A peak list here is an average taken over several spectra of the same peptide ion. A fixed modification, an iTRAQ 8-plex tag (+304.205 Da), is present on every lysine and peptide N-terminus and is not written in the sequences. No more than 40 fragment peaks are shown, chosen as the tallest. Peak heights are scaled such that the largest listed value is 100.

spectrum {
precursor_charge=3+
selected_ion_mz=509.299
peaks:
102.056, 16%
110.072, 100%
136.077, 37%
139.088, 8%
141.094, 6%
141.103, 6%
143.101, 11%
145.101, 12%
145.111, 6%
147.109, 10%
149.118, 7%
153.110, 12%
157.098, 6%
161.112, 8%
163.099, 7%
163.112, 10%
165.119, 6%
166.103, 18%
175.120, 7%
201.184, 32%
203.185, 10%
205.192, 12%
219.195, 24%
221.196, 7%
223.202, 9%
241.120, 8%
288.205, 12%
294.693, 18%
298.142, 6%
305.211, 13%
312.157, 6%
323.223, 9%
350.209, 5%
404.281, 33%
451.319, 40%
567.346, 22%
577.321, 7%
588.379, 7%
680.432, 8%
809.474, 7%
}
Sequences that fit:
#1 VYLEEHK (confidence 99%)
Calculated mass: 1524.8762 Da
Explained intensity: 52%
Backbone bonds with an ion: 6 of 6
Source protein: Glucokinase (glk, P0A6V8)
Residues: 47-53
Taxon: Escherichia coli
Order taken from the database: none
Peak assignments: 451.319 = y1 +K; 588.379 = y2 +H; 294.693 = y2++; 404.281 = b1 +V; 567.346 = b2 +Y; 680.432 = b3 +L; 809.474 = b4 +E; 350.209 = y3-H2O++; 102.056 = immonium E; 110.072 = immonium H; 136.077 = immonium Y; 305.211 = whole tag

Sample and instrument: Taxon: Escherichia coli. The experiment used HCD for fragmentation.